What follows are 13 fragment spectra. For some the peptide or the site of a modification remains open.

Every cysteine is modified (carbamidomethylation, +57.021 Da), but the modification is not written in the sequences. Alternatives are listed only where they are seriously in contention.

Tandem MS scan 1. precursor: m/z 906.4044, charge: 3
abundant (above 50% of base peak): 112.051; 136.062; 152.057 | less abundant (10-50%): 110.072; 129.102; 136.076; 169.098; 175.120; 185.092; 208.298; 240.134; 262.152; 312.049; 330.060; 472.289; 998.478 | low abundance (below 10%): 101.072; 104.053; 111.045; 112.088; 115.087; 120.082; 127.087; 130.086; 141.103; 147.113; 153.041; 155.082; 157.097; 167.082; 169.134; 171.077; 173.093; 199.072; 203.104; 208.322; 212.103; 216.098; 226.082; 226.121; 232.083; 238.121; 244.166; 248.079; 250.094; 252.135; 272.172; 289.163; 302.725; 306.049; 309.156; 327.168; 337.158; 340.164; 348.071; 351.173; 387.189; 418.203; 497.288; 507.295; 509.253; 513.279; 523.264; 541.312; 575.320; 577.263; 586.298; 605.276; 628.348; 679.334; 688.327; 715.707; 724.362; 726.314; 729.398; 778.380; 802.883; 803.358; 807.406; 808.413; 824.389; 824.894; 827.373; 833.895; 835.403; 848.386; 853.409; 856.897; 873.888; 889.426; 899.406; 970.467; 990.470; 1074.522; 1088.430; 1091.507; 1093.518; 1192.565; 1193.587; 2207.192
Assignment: YGPGTTAHNVPAASTTTTCTSS(ph)PISR as its M+2 isotope 0.90; YGPGTTAHNVPAASTTTTCTS(ph)SPISR as its M+2 isotope 0.05
Same sequence; the site is what is uncertain.
Peaks accounted for, taking the likeliest candidate: {"imm H": 110.072, "imm R-NH3": 112.088, "imm Y": 136.076, "y1": 175.120, "internal-GPG": 212.103, "internal-PAA": 240.134, "y2": 262.152, "internal-PAAS": 327.168, "y4": 472.289, "y5-H3PO4": 541.312, "b6": 577.263, "y6-H3PO4": 628.348, "y6": 726.314, "y7-H3PO4": 729.398, "y7": 827.373, "y8-H3PO4": 889.426, "b9": 899.406, "y9-H3PO4": 990.470, "b10": 998.478, "y10-H3PO4": 1091.507, "y11-H3PO4": 1192.565}

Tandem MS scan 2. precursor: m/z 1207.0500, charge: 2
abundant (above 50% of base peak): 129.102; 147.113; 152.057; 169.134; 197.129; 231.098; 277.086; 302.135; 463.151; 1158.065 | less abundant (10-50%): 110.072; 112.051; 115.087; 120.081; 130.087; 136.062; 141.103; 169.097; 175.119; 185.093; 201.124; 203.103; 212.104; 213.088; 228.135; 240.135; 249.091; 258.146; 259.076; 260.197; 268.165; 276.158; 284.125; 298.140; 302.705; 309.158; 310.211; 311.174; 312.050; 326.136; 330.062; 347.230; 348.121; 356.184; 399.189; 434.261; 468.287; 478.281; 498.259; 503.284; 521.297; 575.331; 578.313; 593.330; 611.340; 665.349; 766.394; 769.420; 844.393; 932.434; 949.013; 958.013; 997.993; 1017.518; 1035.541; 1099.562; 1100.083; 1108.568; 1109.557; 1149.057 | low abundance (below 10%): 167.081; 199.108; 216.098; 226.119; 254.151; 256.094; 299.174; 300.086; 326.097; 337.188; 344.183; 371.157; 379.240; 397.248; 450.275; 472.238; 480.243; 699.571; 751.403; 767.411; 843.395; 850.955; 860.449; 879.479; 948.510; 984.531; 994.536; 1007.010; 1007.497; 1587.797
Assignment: TEAPVLSASQS(ph)KSS(ph)LTSGSSSIK as its M+1 isotope 0.30; TEAPVLSASQS(ph)KS(ph)SLTSGSSSIK as its M+1 isotope 0.25; TEAPVLSAS(ph)QSKS(ph)SLTSGSSSIK as its M+1 isotope 0.15; TEAPVLSAS(ph)QSKSS(ph)LTSGSSSIK as its M+1 isotope 0.10
Same sequence; the site is what is uncertain.
Peaks accounted for, taking the likeliest candidate: {"y1-H2O": 129.102, "y1-NH3": 130.087, "y1": 147.113, "a2": 203.103, "b2-H2O": 213.088, "b2": 231.098, "y2": 260.197, "internal-APV": 268.165, "b3-H2O": 284.125, "internal-EAP": 298.140, "b3": 302.135, "internal-PVL": 310.211, "y3": 347.230, "internal-PVLS": 397.248, "b4": 399.189, "y4": 434.261, "b5-H2O": 480.243, "b5": 498.259, "y5-H2O": 503.284, "y5": 521.297, "y6": 578.313, "b6-H2O": 593.330, "b6": 611.340, "y7": 665.349, "b8-H2O": 751.403, "y8": 766.394, "y9": 879.479, "y10-H3PO4": 948.510, "y20-H3PO4²⁺": 1007.010, "y11-H3PO4": 1035.541}

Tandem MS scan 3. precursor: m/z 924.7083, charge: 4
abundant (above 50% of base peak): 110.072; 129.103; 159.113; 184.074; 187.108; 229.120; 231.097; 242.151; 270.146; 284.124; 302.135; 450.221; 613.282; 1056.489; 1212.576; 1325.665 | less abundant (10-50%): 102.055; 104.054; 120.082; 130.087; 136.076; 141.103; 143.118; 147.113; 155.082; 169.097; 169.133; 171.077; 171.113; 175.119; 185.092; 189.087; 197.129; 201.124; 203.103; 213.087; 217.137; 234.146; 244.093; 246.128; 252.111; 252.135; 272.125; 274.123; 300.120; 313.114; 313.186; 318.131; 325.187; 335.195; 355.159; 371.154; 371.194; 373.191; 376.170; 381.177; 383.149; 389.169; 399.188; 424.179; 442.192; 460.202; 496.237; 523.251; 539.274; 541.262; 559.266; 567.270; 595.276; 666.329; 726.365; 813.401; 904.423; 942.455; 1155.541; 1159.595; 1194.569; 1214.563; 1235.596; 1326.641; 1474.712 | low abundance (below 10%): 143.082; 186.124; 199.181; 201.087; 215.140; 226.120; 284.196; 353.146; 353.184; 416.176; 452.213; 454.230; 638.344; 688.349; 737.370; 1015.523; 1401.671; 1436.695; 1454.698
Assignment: VSTEAAVALMGGHPMFLGKDDIQLGVNESLYDTSK as its M+2 isotope 0.80; VSTEAAVALMGGHPMFLGKDDIQ(deam)LGVNESLYDTSK as its M+1 isotope 0.05
The 1 Da shift has two readings: isotope or deamidation.
Peaks accounted for, taking the likeliest candidate: {"imm E": 102.055, "imm M": 104.054, "imm H": 110.072, "imm F": 120.082, "y1-H2O": 129.103, "y1-NH3": 130.087, "imm Y": 136.076, "y1": 147.113, "a2": 159.113, "b2-H2O": 169.097, "b2": 187.108, "y2": 234.146, "internal-AAV": 242.151, "internal-GGH": 252.111, "b3-H2O": 270.146, "internal-EAA": 272.125, "internal-TEA-H2O": 284.124, "internal-VAL": 284.196, "internal-STE-H2O": 300.120, "internal-TEA": 302.135, "internal-AAVA": 313.186, "internal-STE": 318.131, "y3": 335.195, "internal-EAAV": 371.194, "internal-ALMG": 373.191, "internal-PMF": 376.170, "internal-MGGH": 383.149, "internal-STEA": 389.169, "b4-H2O": 399.188, "internal-GKDD": 416.176, "y4": 450.221, "b6-H2O": 541.262, "b6": 559.266, "y5-H2O": 595.276, "y5": 613.282, "y6": 726.365, "y7": 813.401, "y8": 942.455, "y9": 1056.489, "y10": 1155.541, "y11-H2O": 1194.569, "y11": 1212.576, "y22²⁺": 1235.596, "y12": 1325.665, "y13-NH3": 1436.695, "y27-NH3²⁺": 1474.712}

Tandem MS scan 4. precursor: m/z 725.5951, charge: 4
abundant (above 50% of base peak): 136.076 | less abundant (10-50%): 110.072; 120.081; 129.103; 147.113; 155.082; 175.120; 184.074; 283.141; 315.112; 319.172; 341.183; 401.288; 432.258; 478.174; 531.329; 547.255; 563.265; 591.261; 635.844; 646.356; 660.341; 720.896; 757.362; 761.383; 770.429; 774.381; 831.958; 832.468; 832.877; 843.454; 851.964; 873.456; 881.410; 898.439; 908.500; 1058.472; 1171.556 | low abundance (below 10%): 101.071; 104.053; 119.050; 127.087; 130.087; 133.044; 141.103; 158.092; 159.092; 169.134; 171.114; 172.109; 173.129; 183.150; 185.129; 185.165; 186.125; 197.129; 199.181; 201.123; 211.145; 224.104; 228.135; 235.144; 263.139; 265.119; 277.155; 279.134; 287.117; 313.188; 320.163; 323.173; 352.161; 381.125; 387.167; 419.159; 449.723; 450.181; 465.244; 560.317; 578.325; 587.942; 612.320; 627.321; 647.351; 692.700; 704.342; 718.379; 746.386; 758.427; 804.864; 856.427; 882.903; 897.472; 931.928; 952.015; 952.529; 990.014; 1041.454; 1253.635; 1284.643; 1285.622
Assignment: KTDMAINVYTPGCYLLCHDDVIGSR as its M+1 isotope 0.99
Peaks accounted for: {"imm M": 104.053, "imm H": 110.072, "internal-PG-CO": 127.087, "imm C(cam)": 133.044, "imm Y": 136.076, "internal-PG": 155.082, "y1-NH3": 158.092, "internal-IG": 171.114, "y1": 175.120, "internal-AI": 185.129, "internal-IN": 228.135, "internal-VY-CO": 235.144, "internal-VY": 263.139, "internal-YT": 265.119, "internal-YL": 277.155, "internal-PGC": 315.112, "y3": 319.172, "internal-GCY": 381.125, "internal-TDMA": 419.159, "y4": 432.258, "y8²⁺": 449.723, "internal-PGCY": 478.174, "y5": 531.329, "b5": 547.255, "y15³⁺": 587.942, "internal-PGCYL": 591.261, "y6": 646.356, "b6": 660.341, "internal-PGCYLL": 704.342, "a7": 746.386, "b7-NH3": 757.362, "y7": 761.383, "b7": 774.381, "y14²⁺": 832.877, "b8-NH3": 856.427, "b8": 873.456, "y15²⁺": 881.410, "y8": 898.439, "y16²⁺": 931.928, "y9-NH3": 1041.454, "y9": 1058.472, "y10": 1171.556, "y11": 1284.643}

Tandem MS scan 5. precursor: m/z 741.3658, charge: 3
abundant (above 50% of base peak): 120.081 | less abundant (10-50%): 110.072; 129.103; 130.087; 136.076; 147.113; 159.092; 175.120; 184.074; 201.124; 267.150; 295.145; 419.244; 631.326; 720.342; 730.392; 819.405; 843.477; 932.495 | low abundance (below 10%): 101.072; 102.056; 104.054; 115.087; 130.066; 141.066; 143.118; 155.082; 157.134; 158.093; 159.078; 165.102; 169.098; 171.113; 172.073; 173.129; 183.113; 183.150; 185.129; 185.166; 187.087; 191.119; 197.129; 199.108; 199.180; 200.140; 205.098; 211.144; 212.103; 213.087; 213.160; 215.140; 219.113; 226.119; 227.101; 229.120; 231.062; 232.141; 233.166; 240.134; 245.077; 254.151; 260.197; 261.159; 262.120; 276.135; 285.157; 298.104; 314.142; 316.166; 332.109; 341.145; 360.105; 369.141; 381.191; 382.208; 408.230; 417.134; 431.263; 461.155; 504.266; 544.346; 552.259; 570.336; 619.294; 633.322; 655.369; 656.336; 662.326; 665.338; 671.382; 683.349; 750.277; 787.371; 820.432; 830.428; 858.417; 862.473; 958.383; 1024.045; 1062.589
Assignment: FADDDWLAANGLLVTDDEIK as its M+1 isotope 0.70; FADDDWLAAN(deam)GLLVTDDEIK 0.20
The 1 Da shift has two readings: isotope or deamidation.
Peaks accounted for, taking the likeliest candidate: {"imm E": 102.056, "imm F": 120.081, "y1-H2O": 129.103, "y1-NH3": 130.087, "y1": 147.113, "imm W": 159.092, "a2": 191.119, "b2": 219.113, "y2": 260.197, "internal-NGL": 285.157, "internal-TDD": 332.109, "internal-DDE": 360.105, "internal-TDDE": 461.155, "y4": 504.266, "y5": 619.294, "y6": 720.342, "b6": 750.277, "y7": 819.405, "y15-H2O²⁺": 820.432, "y8": 932.495}

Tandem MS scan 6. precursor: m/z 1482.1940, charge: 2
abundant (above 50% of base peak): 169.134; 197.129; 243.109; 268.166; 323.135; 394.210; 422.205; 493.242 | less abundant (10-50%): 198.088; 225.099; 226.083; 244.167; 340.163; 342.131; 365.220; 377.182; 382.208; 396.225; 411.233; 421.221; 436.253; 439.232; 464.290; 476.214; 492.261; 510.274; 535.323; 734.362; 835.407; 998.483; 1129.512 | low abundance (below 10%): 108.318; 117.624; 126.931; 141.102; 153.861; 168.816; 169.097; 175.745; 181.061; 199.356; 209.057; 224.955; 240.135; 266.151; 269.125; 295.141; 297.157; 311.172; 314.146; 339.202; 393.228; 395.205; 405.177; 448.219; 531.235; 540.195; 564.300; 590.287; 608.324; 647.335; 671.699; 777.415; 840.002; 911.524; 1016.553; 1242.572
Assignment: QNPVAPVAPAPEDLCCIMYTSGSTGTPK as its M+2 isotope 0.90
Peaks accounted for: {"internal-AP-CO": 141.102, "internal-AP": 169.097, "internal-PV-CO": 169.134, "internal-PV": 197.129, "b2-H2O": 225.099, "b2-NH3": 226.083, "internal-APA": 240.135, "b2": 243.109, "y2": 244.167, "internal-PAP": 266.151, "internal-PVA": 268.166, "internal-NPV": 311.172, "b3-NH3": 323.135, "internal-APVA": 339.202, "b3": 340.163, "internal-PED": 342.131, "internal-PVAP": 365.220, "internal-NPVA": 382.208, "a4": 411.233, "b4-H2O": 421.221, "b4-NH3": 422.205, "internal-PVAPA": 436.253, "b4": 439.232, "internal-PVAPV": 464.290, "b5-H2O": 492.261, "b5-NH3": 493.242, "b5": 510.274, "internal-PVAPVA": 535.323, "b6-NH3": 590.287, "y7": 647.335, "y8": 734.362, "b8": 777.415, "y9": 835.407, "y10": 998.483, "y11": 1129.512}

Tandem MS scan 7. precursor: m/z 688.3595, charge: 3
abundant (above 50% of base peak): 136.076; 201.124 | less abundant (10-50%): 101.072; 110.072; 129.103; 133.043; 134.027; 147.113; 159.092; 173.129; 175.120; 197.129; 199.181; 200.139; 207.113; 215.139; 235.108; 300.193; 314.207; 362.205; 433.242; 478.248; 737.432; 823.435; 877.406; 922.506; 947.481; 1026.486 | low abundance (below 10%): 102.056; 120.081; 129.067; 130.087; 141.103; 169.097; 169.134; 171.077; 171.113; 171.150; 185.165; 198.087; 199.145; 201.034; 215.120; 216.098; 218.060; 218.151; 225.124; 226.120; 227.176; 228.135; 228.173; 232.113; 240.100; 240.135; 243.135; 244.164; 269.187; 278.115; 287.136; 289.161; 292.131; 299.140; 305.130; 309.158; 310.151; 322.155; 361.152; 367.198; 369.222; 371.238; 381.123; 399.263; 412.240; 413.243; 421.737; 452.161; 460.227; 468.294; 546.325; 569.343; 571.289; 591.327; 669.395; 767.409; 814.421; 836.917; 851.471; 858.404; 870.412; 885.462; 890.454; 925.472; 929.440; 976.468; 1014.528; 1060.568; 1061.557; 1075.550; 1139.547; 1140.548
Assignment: VKWQQSQYYNPATHALK as its M+1 isotope 0.80
Peaks accounted for: {"imm Q": 101.072, "imm H": 110.072, "y1-H2O": 129.103, "y1-NH3": 130.087, "imm Y": 136.076, "y1": 147.113, "imm W": 159.092, "b2": 228.173, "internal-ATH": 310.151, "y3-NH3": 314.207, "y7²⁺": 369.222, "y4": 468.294, "y5": 569.343, "internal-PATHAL": 591.327, "y7": 737.432, "y8": 851.471, "b7": 885.462, "y9": 1014.528}

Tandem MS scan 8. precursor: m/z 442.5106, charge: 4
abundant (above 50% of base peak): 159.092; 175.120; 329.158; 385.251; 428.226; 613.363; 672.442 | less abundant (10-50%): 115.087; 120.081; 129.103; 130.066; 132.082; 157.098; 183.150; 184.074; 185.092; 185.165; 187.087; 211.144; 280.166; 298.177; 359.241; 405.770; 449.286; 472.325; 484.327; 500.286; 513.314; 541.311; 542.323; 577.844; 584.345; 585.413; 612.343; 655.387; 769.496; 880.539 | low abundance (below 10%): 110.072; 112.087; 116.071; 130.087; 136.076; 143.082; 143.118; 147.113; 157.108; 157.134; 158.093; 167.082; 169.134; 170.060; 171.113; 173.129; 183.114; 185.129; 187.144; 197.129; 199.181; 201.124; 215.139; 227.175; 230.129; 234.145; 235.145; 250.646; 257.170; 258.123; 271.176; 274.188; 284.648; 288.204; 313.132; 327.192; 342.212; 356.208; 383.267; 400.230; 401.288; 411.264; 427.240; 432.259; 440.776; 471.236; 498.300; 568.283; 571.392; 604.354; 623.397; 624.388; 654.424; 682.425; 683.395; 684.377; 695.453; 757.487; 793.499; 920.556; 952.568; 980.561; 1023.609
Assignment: RGDVLAAWSGLRPLVR as its M+1 isotope 0.99
Peaks accounted for: {"imm R-NH3": 112.087, "internal-AA-CO": 115.087, "internal-AA": 143.082, "internal-GL-CO": 143.118, "y1-H2O": 157.108, "internal-LA-CO": 157.134, "y1-NH3": 158.093, "imm W": 159.092, "internal-GL": 171.113, "y1": 175.120, "internal-PL-CO": 183.150, "internal-LA": 185.129, "internal-PL": 211.144, "internal-AW-CO": 230.129, "internal-AW": 258.123, "y2": 274.188, "b3": 329.158, "a4": 400.230, "y7²⁺": 405.770, "b4": 428.226, "y8-NH3²⁺": 440.776, "y8²⁺": 449.286, "y4": 484.327, "a5": 513.314, "b5": 541.311, "y9²⁺": 542.323, "y10²⁺": 577.844, "y11-H2O²⁺": 604.354, "b6": 612.343, "y11²⁺": 613.363, "y5-NH3": 623.397, "y7-NH3": 793.499, "y8-NH3": 880.539}

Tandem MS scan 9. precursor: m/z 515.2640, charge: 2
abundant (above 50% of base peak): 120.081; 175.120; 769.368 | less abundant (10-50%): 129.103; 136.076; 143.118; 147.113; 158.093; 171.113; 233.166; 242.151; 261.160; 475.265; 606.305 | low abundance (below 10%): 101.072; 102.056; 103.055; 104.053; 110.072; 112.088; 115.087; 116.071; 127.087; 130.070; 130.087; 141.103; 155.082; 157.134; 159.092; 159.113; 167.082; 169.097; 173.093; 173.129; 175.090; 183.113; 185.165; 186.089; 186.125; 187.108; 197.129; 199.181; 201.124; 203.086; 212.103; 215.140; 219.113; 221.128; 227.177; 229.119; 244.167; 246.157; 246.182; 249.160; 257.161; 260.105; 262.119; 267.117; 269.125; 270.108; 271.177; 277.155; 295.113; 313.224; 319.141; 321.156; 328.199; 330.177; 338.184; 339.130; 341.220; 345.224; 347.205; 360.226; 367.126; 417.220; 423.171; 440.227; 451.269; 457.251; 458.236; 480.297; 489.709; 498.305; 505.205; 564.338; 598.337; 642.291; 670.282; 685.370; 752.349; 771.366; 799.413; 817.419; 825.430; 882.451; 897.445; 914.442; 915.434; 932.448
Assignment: LDNSFIYR as its M+2 isotope 0.99
Peaks accounted for: {"imm R-NH3": 112.088, "imm F": 120.081, "imm Y": 136.076, "y1-NH3": 158.093, "y1": 175.120, "a2": 201.124, "b2": 229.119, "y2-NH3": 321.156, "y2": 338.184, "y3": 451.269, "y4": 598.337, "y5": 685.370, "y6": 799.413, "y7": 914.442}

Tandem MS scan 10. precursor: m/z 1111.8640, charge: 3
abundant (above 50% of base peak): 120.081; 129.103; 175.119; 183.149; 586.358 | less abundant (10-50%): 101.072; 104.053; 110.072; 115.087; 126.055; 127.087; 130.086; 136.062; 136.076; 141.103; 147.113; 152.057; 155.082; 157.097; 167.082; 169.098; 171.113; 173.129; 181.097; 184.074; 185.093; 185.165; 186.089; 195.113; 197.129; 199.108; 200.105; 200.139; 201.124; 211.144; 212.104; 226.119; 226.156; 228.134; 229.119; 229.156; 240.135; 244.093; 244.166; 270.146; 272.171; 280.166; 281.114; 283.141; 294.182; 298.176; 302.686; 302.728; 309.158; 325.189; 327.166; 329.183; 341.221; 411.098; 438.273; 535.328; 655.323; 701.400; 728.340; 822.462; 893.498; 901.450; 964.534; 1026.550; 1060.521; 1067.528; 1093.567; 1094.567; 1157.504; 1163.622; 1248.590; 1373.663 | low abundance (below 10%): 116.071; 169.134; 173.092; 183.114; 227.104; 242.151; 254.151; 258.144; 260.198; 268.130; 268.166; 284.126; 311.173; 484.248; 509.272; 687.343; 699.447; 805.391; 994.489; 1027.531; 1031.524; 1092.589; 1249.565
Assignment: NITPSLGTAPIMSGQNPLS(ph)PTDDDMLPTQLK as its M+1 isotope 0.40; NITPS(ph)LGTAPIMSGQNPLSPTDDDMLPTQLK as its M+1 isotope 0.20; NITPSLGT(ph)APIMSGQNPLSPTDDDMLPTQLK as its M+1 isotope 0.15; NITPSLGTAPIMS(ph)GQNPLSPTDDDMLPTQLK as its M+1 isotope 0.05
Same sequence; the site is what is uncertain.
Peaks accounted for, taking the likeliest candidate: {"imm Q": 101.072, "imm M": 104.053, "y1-H2O": 129.103, "y1-NH3": 130.086, "y1": 147.113, "a2": 200.139, "b2": 228.134, "y2": 260.198, "b3-H2O": 311.173, "b3": 329.183, "y6-H2O²⁺": 341.221, "y5": 586.358, "y12²⁺": 687.343, "y6": 699.447, "y12": 1373.663}

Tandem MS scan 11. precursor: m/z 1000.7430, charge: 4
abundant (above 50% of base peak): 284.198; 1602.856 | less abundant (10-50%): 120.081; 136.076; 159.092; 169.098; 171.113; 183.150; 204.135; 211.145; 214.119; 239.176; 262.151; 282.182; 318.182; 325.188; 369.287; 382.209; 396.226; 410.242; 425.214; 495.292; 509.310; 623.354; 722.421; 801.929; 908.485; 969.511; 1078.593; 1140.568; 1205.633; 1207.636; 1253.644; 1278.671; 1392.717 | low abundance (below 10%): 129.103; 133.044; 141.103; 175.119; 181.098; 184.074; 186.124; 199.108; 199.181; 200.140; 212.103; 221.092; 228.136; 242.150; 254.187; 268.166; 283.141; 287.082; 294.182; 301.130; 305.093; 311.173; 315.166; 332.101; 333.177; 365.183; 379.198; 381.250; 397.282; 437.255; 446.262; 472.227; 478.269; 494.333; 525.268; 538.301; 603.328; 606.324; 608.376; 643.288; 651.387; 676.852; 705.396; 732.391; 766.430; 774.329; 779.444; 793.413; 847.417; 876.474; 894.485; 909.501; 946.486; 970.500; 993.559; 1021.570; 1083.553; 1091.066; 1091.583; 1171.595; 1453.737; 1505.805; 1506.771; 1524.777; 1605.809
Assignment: VNPAIQVPTLCGNMYCGSVWGGLASIIGHVDSAQLEGK as its M+1 isotope 0.75; VNPAIQVPTLCGN(deam)MYCGSVWGGLASIIGHVDSAQLEGK 0.25
The 1 Da shift has two readings: isotope or deamidation.
Peaks accounted for, taking the likeliest candidate: {"y1-H2O": 129.103, "imm C(cam)": 133.044, "imm Y": 136.076, "imm W": 159.092, "a2": 186.124, "y2": 204.135, "b2": 214.119, "internal-GGL": 228.136, "internal-GLA": 242.150, "internal-PAI": 282.182, "internal-NPA": 283.141, "internal-IIG": 284.198, "internal-CGS-H2O": 287.082, "internal-WGG": 301.130, "internal-CGS": 305.093, "b3": 311.173, "y3-H2O": 315.166, "internal-QVP": 325.188, "internal-CGN": 332.101, "y3": 333.177, "b4-NH3": 365.183, "b4": 382.209, "internal-NPAI": 396.226, "internal-PAIQ": 410.242, "y4": 446.262, "internal-PTLC": 472.227, "b5-NH3": 478.269, "b5": 495.292, "internal-PAIQV": 509.310, "b6-NH3": 606.324, "b6": 623.354, "internal-PTLCGN": 643.288, "b7-NH3": 705.396, "b7": 722.421, "y7": 732.391, "y8": 847.417, "y18²⁺": 876.474, "y9": 946.486, "y19²⁺": 969.511, "y10": 1083.553, "y22²⁺": 1091.066, "y11": 1140.568, "y12": 1253.644}

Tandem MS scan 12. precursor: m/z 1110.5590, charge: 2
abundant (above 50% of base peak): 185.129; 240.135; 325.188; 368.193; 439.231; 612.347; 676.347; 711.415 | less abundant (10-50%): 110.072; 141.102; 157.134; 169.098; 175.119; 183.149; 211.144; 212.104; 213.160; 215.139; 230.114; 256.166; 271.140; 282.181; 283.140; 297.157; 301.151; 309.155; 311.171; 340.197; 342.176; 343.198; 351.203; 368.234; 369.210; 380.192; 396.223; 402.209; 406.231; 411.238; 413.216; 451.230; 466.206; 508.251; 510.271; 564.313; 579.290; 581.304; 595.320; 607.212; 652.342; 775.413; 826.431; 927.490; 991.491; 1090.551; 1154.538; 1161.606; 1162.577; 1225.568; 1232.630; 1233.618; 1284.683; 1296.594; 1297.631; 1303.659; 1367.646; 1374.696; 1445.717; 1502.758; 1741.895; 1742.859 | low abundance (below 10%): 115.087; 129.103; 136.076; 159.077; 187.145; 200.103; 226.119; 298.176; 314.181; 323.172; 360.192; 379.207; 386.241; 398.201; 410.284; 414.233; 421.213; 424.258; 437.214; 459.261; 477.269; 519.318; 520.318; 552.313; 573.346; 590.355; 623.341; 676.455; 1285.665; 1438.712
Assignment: ALASAPAAGAAAAAYTDVPISGM(ox)R as its M+1 isotope 0.99
Peaks accounted for: {"imm Y": 136.076, "a2": 157.134, "y1": 175.119, "b2": 185.129, "internal-AAG": 200.103, "internal-ASA-H2O": 212.104, "internal-ASA": 230.114, "internal-APA": 240.135, "b3": 256.166, "internal-AAGA": 271.140, "internal-PAAG": 297.157, "internal-PIS": 298.176, "internal-APAA": 311.171, "b4-H2O": 325.188, "b4": 343.198, "internal-PAAGA": 368.193, "a5": 386.241, "b5-H2O": 396.223, "y4-CH4SO": 402.209, "b5": 414.233, "internal-PAAGAA": 439.231, "y4": 466.206, "b7-H2O": 564.313, "y5": 579.290, "y6-CH4SO": 612.347, "y6": 676.347, "y7-CH4SO": 711.415, "y7": 775.413, "y9-CH4SO": 927.490, "y9": 991.491, "y10-CH4SO": 1090.551, "y10": 1154.538, "y11": 1225.568, "y12-CH4SO": 1232.630, "y13-CH4SO": 1303.659, "y13": 1367.646, "y14-CH4SO": 1374.696, "y14": 1438.712, "y16-CH4SO": 1502.758, "y19-CH4SO": 1741.895}

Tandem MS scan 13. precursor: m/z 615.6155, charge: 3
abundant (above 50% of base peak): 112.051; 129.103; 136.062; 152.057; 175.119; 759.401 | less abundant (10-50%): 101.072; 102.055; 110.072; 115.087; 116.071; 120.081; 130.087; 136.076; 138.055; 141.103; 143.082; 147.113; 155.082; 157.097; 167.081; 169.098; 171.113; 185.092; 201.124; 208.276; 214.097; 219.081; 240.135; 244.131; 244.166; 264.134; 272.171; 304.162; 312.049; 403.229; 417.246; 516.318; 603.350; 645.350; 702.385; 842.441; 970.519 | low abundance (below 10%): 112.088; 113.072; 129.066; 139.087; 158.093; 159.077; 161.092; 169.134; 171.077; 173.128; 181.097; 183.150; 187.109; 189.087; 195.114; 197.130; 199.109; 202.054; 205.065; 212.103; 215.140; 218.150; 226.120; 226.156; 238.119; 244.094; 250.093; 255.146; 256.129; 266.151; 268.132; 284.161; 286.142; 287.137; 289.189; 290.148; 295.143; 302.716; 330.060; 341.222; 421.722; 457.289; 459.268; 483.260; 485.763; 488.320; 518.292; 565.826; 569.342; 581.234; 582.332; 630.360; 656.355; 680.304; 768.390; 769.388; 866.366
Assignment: KDS(ph)VAVEGAM(ox)GGEVIRE as its M+2 isotope 0.90
Peaks accounted for: {"imm E": 102.055, "imm R-NH3": 112.088, "b2-H2O": 226.120, "b2": 244.131, "y2-NH3": 287.137, "y2": 304.162, "y3": 417.246, "b5-H3PO4": 483.260, "y4": 516.318, "b5": 581.234, "b6-H3PO4": 582.332, "b6": 680.304, "y6": 702.385, "y7": 759.401, "b8-H3PO4": 768.390, "b8-H3PO4+i": 769.388, "y8-CH4SO": 842.441, "b8": 866.366}

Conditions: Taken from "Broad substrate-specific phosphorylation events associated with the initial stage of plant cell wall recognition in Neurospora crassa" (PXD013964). Biological source: Neurospora crassa. Protease: trypsin. The experiment used Q Exactive as its mass spectrometer.